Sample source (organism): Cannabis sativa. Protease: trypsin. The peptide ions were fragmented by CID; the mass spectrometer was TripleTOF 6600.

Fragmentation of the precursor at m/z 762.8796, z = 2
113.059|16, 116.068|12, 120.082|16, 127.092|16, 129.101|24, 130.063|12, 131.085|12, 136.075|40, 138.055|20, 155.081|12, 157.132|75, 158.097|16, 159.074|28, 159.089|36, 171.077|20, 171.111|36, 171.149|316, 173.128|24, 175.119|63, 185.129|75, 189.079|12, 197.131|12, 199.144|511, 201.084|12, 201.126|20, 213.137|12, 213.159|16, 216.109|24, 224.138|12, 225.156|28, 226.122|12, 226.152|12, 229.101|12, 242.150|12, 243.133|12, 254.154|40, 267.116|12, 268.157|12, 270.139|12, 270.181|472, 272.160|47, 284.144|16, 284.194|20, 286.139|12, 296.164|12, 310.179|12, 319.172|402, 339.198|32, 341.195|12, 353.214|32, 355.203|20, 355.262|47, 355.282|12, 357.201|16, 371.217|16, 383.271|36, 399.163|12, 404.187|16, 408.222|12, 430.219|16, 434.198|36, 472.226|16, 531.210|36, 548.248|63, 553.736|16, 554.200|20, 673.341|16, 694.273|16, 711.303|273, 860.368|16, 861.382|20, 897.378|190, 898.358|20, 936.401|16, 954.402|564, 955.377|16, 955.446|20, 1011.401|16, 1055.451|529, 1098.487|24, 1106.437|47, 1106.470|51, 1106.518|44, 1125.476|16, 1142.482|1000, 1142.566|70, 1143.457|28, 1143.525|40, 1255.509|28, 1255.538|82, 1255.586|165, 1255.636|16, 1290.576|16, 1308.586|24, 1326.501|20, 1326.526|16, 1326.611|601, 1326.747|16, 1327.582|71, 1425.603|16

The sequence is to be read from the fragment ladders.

At charge 2+, a precursor m/z of 762.8796 gives a neutral mass of 1523.745 Da.

Beginning at water plus a proton (19.018), read the y ions from the C-terminus:
y1 175.119: +156.101 = R
y3 319.172: +144.053 = a mass that would fit G + S
y4 434.198: +115.026 = D
y5 548.248: +114.050 = N
y6 711.303: +163.055 = Y
y7 897.378: +186.075 = W
y8 954.402: +57.024 = G
y9 1055.451: +101.049 = T
y10 1142.482: +87.031 = S
y11 1255.586: +113.104 = L/I
y12 1326.611: +71.025 = A
Step from the final y ion to the whole peptide (MH+): 198.14 = perhaps V + V

b series, N-terminal residue first, counted from a proton (1.007):
b2 199.144: +198.137 = perhaps V + V
b3 270.181: +71.037 = A
b4 383.271: +113.090 = L/I

What the steps support is [gap 198.137]ALSTGWYND[gap 144.053]R; they leave the rest open. L stands for leucine or isoleucine, which have the same mass.

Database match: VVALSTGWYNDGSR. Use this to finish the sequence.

The gap of 198.137 is VV, calculated 198.137.
The gap of 144.053 is GS, calculated 144.053.
Total: 1523.737 Da calculated, 1523.745 Da from the precursor.

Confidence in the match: 0.99
Annotated peaks: y10 at 1142.482 | y12 at 1326.611 | y8 at 954.402 | y9 at 1055.451 | b2 at 199.144 | b3 at 270.181 | y3 at 319.172 | a2 at 171.149 | y6 at 711.303 | y7 at 897.378 | y11 at 1255.586 | internal AL-CO at 157.132 | internal AL at 185.129 | y1 at 175.119 | y5 at 548.248 | internal ALS at 272.160 | immonium Y at 136.075 | immonium W at 159.089 | internal VA at 171.111 | b4 at 383.271 | y4 at 434.198 | y5-NH3 at 531.210 | y12-H2O at 1308.586 | internal VAL at 284.194 | y6-NH3 at 694.273 | y8-H2O at 936.401 | y10-NH3 at 1125.476